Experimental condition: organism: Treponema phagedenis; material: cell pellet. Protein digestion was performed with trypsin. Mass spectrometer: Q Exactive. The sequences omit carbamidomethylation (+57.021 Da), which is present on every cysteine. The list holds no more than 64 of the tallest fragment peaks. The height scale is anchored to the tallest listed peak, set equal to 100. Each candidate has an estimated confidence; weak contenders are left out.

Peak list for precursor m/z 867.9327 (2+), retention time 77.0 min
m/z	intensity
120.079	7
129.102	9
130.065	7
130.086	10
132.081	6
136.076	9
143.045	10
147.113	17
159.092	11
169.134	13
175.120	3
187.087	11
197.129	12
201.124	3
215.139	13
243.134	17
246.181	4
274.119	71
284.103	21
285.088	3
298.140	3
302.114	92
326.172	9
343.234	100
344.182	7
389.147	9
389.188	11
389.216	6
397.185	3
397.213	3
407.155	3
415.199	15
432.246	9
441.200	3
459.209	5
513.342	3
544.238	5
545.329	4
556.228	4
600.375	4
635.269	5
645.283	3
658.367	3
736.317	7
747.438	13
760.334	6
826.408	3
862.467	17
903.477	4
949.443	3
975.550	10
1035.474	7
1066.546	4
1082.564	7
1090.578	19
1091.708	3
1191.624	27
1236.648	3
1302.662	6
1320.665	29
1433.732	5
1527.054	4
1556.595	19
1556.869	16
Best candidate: DWLETDIDFSGIPVK
Conf.: 0.99
Other contenders: none found
Mods: none; Theoretical neutral mass: 1733.8512 Da; Precursor mass error: -0.2 ppm; Bonds covered: 12 of 14; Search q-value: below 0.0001; Neutral mass: 1733.851 Da
Identified fragments: {"y1": 147.113, "y2": 246.181, "y3": 343.234, "y5": 513.342, "y6": 600.375, "y7": 747.438, "y8": 862.467, "y9": 975.550, "y10": 1090.578, "y11": 1191.624, "y12": 1320.665, "b2": 302.114, "b3": 415.199, "b4": 544.238, "b5": 645.283, "y1-H2O": 129.102, "y1-NH3": 130.086, "y12-H2O": 1302.662, "b2-H2O": 284.103, "b3-H2O": 397.185, "a2": 274.119, "internal PV-CO": 169.134, "internal PV": 197.129, "internal LE-CO": 215.139, "internal LE": 243.134, "internal LET-H2O": 326.172, "internal LET": 344.182, "internal DFSG": 407.155, "internal LETD": 459.209, "Imm-F": 120.079, "Imm-W": 159.092}